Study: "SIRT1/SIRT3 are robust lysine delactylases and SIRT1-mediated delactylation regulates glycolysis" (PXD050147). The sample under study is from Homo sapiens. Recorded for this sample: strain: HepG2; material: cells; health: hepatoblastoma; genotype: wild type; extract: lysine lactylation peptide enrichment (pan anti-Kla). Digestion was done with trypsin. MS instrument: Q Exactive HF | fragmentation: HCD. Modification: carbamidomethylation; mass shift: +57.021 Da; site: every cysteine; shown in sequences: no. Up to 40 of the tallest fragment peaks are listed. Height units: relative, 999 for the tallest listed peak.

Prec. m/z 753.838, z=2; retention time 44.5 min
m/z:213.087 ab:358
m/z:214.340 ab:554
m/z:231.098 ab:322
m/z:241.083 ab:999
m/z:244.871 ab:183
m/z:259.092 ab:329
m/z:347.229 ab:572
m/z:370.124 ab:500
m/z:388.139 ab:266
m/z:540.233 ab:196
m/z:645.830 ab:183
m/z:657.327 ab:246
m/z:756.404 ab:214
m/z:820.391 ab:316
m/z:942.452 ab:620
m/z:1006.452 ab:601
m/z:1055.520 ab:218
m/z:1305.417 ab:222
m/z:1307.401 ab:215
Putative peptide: EEELGEYYM(ox)K(lac)K 0.85
Modified residues: oxidation on M9 and lactylation on K10
Calculated mass: 1505.6596 Da
Matched intensity: 70%
Backbone bonds with an ion: 6 of 10
From protein: Transcription elongation factor SPT5 (SUPT5H, O00267)
Residues: 134-144
Protein's organism: Homo sapiens
Observed mass: 1505.661 Da
Order taken from the database: G5-E6, Y8-M9, K10-K11
Fragment annotation:
- y2+, 347.229
- y4+, 657.327
- y5+, 820.391
- y7+, 1006.452
- b2+, 259.092
- b3+, 388.139
- y7-CH4SO+, 942.452
- b2-H2O+, 241.083
- b3-H2O+, 370.124
- b5-H2O+, 540.233
- a2+, 231.098